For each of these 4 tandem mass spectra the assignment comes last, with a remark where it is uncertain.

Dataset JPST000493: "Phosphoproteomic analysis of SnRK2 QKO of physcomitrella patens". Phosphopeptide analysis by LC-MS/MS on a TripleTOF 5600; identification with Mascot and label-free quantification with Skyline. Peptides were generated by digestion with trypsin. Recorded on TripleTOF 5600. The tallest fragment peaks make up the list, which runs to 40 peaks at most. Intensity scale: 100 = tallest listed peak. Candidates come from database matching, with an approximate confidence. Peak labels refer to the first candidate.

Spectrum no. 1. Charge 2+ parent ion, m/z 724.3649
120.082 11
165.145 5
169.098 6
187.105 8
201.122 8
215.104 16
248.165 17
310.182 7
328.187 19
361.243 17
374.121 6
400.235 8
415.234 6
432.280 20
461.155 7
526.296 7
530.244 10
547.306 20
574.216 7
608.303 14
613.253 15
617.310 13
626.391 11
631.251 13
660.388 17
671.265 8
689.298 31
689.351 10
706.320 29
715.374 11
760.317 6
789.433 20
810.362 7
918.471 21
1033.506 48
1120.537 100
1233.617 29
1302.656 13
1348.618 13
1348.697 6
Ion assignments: 248.17: y2+ +TK, 361.24: y3+ +L, 432.28: y4+ +A, 547.31: y5+ +D, 660.39: y6+ +L, 789.43: y7+ +E, 918.47: y8+ +E, 1033.51: y9+ +D, 1120.54: y10+ +S, 1233.62: y11+ +L, 617.31: y11++, 215.10: b2+ +VD, 328.19: b3+ +L, 530.24: b5+ +SD, 608.30: y11-H2O++, 310.18: b3-H2O+, 187.11: a2+, 201.12: int. LS, 374.12: int. DEE
Possible sequences:
1. VDLSDEELDALTK (very strong)
Modifications: none; Elemental formula: C61H102N14O26; Matched intensity: 64%; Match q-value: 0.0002

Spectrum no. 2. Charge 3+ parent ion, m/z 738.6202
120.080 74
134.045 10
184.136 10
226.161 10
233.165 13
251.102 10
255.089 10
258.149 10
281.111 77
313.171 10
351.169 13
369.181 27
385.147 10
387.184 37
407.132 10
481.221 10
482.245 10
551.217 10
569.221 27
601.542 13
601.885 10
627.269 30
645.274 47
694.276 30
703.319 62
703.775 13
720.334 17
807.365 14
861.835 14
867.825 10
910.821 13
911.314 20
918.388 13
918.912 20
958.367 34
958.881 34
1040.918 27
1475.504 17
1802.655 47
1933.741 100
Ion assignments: 134.05: y1+ +D, 281.11: y2+ +F, 481.22: y4+ +SL, 258.15: b2+ +KE, 387.18: b3+ +E, 910.82: b15++, 1933.74: b16+ +L, 1040.92: b17++ +F, 369.18: b3-H2O+, 1802.66: b15-H2O+, 861.84: b15-H3PO4++, 918.39: b16-H3PO4++, 958.37: b16-H2O++, 120.08: Imm-F
Possible sequences:
1. KEEPKEES(ph)DDDM(ox)GFSLFD (moderate)
2. KEEPKEESDDDM(ox)GFS(ph)LFD (very weak)
The site of the modification is ambiguous.

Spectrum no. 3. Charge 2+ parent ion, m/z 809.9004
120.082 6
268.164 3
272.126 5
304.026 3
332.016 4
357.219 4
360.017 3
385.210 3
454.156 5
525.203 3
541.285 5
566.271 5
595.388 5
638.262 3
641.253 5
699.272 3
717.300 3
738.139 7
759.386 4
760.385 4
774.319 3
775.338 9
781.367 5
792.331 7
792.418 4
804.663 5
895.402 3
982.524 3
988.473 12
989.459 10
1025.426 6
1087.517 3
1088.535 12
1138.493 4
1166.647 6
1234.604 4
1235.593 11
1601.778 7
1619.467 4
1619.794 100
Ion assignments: 541.29: y5+, 759.39: y7+ +AF, 988.47: y9+ +ND, 1087.52: y10+ +V, 1234.60: y11+ +F, 272.13: b3+ +GVD, 385.21: b4+ +I, 120.08: Imm-F
Possible sequences:
1. GVDIFVNDAFGTAHR (strong)
Modifications: none; Elemental formula: C72H107N21O22; Matched intensity: 14%; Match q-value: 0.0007

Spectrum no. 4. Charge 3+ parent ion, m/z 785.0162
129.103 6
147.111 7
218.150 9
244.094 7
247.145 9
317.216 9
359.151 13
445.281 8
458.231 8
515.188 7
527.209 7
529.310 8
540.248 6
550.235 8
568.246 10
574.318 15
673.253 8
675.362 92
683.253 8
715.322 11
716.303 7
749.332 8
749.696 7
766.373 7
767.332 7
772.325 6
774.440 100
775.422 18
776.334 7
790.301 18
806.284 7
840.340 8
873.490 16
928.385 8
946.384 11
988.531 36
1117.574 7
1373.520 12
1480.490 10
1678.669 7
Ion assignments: none
Possible sequences: unknown